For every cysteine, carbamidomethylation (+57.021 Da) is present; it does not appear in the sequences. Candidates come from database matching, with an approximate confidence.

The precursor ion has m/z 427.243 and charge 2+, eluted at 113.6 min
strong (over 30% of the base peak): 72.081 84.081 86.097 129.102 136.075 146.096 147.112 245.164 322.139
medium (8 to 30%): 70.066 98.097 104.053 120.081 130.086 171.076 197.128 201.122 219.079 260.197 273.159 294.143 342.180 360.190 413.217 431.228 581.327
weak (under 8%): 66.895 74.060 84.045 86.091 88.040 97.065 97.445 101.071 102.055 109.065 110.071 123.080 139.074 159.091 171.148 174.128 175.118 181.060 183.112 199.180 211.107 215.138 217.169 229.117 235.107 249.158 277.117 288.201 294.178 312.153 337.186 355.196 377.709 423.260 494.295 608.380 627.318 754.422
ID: no confident match

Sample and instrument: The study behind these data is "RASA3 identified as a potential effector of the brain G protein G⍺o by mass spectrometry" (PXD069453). Source species: Mus musculus. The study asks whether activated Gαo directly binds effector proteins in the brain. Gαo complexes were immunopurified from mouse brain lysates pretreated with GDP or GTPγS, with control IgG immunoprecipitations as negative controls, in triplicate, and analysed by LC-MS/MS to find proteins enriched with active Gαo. Protein cleavage by trypsin. Peptides were fragmented with HCD and the spectra were recorded on Q Exactive Plus.